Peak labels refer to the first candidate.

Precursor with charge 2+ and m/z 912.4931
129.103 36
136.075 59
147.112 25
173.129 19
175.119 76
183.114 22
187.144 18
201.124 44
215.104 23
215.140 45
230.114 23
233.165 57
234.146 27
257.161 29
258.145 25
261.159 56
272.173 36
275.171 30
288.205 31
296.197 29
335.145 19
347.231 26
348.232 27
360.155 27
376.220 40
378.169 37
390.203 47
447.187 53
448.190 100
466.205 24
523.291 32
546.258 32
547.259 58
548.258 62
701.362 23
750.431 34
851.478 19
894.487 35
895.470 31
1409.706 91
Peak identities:
- 173.13: a2+
- 175.12: y1+
- 183.11: b2-H2O+
- 201.12: b2+
- 288.21: y2+
- 296.20: b3-H2O+
- 750.43: y6+
- 851.48: y7+
- 1409.71: y13+
Possible peptides:
1. VTITPSGSTETPVHELR 0.90
Modifications: none; Molecular formula: C78H130N22O28; Matched intensity: 24%; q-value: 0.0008; Protein match: TmcB/TmcC TPR repeats domain-containing protein (CHLRE_01g004157v5, A0A2K3E4W9); Residues: 868-884; Species: Chlamydomonas reinhardtii; Observed mass: 1822.972 Da

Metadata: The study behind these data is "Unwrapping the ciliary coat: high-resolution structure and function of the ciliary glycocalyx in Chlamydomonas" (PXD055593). The sample is from Chlamydomonas reinhardtii. The sample was digested using trypsin. Acquired on Q Exactive HF with HCD.